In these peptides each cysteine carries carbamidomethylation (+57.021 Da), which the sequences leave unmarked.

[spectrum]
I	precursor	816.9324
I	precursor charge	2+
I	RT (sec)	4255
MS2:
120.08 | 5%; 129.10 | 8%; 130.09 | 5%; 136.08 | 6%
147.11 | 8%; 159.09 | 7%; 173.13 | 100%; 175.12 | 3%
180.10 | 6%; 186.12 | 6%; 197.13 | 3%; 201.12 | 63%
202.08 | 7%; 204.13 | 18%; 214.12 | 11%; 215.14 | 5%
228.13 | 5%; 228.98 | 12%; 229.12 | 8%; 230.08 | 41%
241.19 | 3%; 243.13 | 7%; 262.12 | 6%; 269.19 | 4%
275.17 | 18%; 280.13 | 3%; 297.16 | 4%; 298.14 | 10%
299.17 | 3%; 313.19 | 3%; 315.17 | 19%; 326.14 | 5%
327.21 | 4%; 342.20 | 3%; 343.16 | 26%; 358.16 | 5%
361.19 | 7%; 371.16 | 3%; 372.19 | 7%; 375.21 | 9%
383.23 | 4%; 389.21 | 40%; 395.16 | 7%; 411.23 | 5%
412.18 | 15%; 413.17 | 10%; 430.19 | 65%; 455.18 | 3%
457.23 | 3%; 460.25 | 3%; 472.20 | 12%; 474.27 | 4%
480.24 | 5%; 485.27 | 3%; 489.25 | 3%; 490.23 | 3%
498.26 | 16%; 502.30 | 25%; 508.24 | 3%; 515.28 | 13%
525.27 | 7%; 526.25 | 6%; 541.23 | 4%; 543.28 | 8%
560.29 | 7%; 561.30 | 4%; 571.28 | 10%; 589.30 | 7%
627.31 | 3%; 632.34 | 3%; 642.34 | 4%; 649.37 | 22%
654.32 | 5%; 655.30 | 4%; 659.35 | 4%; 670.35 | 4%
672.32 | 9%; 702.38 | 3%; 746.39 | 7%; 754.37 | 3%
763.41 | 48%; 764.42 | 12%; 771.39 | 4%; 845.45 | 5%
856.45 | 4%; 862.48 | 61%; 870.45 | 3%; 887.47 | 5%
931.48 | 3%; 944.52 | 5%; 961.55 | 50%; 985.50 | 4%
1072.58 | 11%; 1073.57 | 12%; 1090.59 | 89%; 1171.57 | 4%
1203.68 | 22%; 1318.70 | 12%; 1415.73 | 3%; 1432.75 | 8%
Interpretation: SLNDIEVVNFLNAGK
Conf.: 99%
Formula: C72H117N19O24
Precursor mass error: -1.0 ppm
Cleavages seen: 13 of 14
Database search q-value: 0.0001
Observed mass: 1631.850 Da
Order taken from the database: S1-L2
Fragment annotation: 173.13 = a2 | 1090.59 = y10 | 430.19 = b4 | 201.12 = b2 | 862.48 = y8 | 961.55 = y9 | 763.41 = y7 | 230.08 = int. ND | 389.21 = y4 | 343.16 = int. LND | 502.30 = y5 | 1203.68 = y11 | 649.37 = y6 | 315.17 = b3 | 204.13 = y2 | 275.17 = y3 | 412.18 = b4-H2O | 515.28 = a5 | 472.20 = int. NDIE | 1073.57 = y10-NH3 | 1318.70 = y12 | 214.12 = int. VN | 1072.58 = y10-H2O | 413.17 = b4-NH3 | 298.14 = b3-NH3 | 672.32 = b6 | 543.28 = b5 | 129.10 = y1-H2O | 1432.75 = y13 | 229.12 = int. DI | 147.11 = y1 | 361.19 = int. VNF | 746.39 = y7-NH3 | 202.08 = int. ND-CO | 372.19 = y4-NH3 | 243.13 = int. IE | 525.27 = b5-H2O | 526.25 = b5-NH3 | 186.12 = y2-H2O | 262.12 = int. NF | 120.08 = Imm-F | 215.14 = int. IE-CO | 228.13 = int. LN | 845.45 = y8-NH3 | 944.52 = y9-NH3 | 358.16 = int. DIE | 130.09 = y1-NH3 | 771.39 = b7 | 474.27 = int. VNFL | 297.16 = b3-H2O | 655.30 = b6-NH3 | 342.20 = int. IEV | 489.25 = int. NFLN | 485.27 = y5-NH3 | 632.34 = y6-NH3 | 460.25 = int. VVNF | 313.19 = int. VVN | 1415.73 = y13-NH3

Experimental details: The protease here was trypsin. Spectra from Orbitrap Exploris 480, fragmentation method HCD.